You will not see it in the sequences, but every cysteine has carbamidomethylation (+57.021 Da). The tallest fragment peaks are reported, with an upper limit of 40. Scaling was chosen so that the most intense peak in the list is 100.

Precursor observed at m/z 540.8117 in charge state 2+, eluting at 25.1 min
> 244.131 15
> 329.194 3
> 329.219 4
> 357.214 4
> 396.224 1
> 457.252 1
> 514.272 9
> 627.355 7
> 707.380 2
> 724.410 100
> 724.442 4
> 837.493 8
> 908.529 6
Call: TAALPLGQPGR 99%
PTMs: none
Elemental formula: C47H81N15O14
Theoretical neutral mass: 1079.6087 Da
Precursor error: +0.1 ppm
Matched intensity: 98%
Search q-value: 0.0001
Protein match: TonB-dependent receptor (CCNA_03248, A0A0H3CB68)
Residues: 567-577
Species: Caulobacter vibrioides
Precursor neutral mass: 1079.609 Da
Residues the ladder does not order: T1-A2, P9-R11
Peak labels: {"y7": 724.410, "b3": 244.131, "y5": 514.272, "y8": 837.493, "y6": 627.355, "y9": 908.529, "b4": 357.214, "a4": 329.219, "y3": 329.194, "y7-NH3": 707.380, "internal PLGQ": 396.224, "y4": 457.252}

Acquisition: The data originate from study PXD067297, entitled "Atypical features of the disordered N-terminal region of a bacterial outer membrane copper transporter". In terms of species, the sample is from Caulobacter vibrioides NA1000. Recorded for this sample: strain: NA1000; medium: PYE. The digest was prepared with trypsin. Data were collected on timsTOF Pro.